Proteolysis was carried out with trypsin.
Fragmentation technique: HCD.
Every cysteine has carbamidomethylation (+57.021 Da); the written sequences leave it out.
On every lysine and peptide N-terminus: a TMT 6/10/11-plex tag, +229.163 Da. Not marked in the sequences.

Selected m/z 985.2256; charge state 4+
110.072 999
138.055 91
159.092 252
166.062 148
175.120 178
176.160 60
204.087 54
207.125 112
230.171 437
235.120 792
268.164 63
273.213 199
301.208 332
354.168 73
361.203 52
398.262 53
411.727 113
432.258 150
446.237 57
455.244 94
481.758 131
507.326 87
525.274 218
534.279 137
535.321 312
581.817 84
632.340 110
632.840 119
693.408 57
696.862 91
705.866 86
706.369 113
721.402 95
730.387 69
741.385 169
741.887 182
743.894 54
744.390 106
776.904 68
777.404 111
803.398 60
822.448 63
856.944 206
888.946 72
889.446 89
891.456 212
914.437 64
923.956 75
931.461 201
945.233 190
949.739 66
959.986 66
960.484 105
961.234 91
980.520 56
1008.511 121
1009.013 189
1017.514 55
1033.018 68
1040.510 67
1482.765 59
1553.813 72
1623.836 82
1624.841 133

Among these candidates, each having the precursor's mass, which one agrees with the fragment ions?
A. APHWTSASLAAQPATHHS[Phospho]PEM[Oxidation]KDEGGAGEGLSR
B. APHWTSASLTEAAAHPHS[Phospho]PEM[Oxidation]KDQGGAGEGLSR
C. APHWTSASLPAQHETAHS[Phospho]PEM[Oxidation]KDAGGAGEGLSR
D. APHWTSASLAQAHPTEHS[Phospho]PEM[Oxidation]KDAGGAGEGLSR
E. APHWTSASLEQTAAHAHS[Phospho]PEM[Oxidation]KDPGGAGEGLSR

B
Matches (b and y ions) = 15 for A, 20 for B, 14 for C, 14 for D and 14 for E.

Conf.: high, 98%
Fragment matches: {"110.07": "H immonium", "159.09": "W immonium", "175.12": "y1", "207.13": "PH-28 internal", "230.17": "tag ion", "235.12": "PH internal", "268.16": "b3(2+)", "273.21": "a1", "301.21": "b1", "361.20": "b4(2+)", "398.26": "b2", "411.73": "b5(2+)", "432.26": "y4", "446.24": "b6-18(2+)", "455.24": "b6(2+)", "481.76": "b7-18(2+)", "507.33": "a3", "525.27": "b8-18(2+)", "534.28": "b8(2+)", "535.32": "b3", "581.82": "b9-18(2+)", "632.34": "b10-18(2+)", "632.84": "b10-18(2+) isotope", "693.41": "a4", "696.86": "b11-18(2+)", "705.87": "b11(2+)", "706.37": "b11(2+) isotope", "721.40": "b4", "741.39": "b12(2+)", "741.89": "b12(2+) isotope", "776.90": "b13(2+)", "777.40": "b13(2+) isotope", "803.40": "y9", "822.45": "b5", "856.94": "y15-64(2+)", "888.95": "y15(2+)", "889.45": "y15(2+) isotope", "914.44": "y10-17", "931.46": "y10", "980.52": "b7", "1040.51": "y18-98(2+)", "1623.84": "b14", "1624.84": "b14 isotope"}